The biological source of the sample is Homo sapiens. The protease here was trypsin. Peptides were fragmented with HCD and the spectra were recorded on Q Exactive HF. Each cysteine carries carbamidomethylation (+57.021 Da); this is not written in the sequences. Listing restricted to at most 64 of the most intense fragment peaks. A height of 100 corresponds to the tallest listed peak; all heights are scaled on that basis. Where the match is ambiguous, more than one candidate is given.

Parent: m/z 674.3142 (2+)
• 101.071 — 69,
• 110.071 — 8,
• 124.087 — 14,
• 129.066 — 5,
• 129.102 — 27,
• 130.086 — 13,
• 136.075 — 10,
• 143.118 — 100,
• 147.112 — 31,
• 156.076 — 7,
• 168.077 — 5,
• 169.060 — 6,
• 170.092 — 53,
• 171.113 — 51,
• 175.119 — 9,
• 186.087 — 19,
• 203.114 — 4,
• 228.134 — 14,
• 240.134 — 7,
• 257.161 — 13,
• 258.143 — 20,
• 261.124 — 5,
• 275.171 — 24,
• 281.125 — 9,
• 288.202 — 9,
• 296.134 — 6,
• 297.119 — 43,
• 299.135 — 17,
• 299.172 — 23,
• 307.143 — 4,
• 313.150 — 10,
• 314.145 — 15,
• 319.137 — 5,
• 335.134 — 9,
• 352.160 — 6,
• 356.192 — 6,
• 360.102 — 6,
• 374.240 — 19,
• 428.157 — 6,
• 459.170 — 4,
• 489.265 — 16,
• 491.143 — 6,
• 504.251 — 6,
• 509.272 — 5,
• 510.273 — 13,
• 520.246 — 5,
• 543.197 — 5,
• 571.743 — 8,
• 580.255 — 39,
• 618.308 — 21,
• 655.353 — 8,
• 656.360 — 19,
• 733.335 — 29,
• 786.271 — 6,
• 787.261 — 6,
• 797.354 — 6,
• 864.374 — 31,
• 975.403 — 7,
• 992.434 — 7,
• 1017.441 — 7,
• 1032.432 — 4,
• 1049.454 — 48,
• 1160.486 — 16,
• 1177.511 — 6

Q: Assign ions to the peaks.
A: y_1 +K at 147.112, y_2 +Q at 275.171, y_3 +V at 374.240, y_4 +D at 489.265, y_5 +E at 618.308, y_6 +D at 733.335, y_7 +M at 864.374, y_8 +Q at 992.434, y_9 +G at 1049.454, y_10 +Q at 1177.511, b_2 +AV at 171.113, b_3 +Q at 299.172, b_4 +G at 356.192, y_1-18 at 129.102, y_1-17 at 130.086, y_2-18 at 257.161, y_2-17 at 258.143, y_8-17 at 975.403, y_9-17 at 1032.432, y_10-17 at 1160.486, y_10-18^2 at 580.255, a_2 at 143.118, int. QG at 186.087, int. VQ at 228.134, int. QGQ at 314.145, int. DED at 360.102, int. DEDV at 459.170, int. MDED at 491.143, Q immonium at 101.071

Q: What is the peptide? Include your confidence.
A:
* AVQGQMDEDVQK	very high, 99%

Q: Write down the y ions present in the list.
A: y1, y2, y3, y4, y5, y6, y7, y8, y9 and y10.

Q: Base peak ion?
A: The peak at m/z 143.118 is the ion a_2, which here means the first 2 residues (AV), charge 1+, minus CO.

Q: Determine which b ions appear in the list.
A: b2, b3 and b4.

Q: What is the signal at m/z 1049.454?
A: The ion observed at m/z 1049.454 is y_9. It represents the last 9 residues (GQMDEDVQK), charge 1+.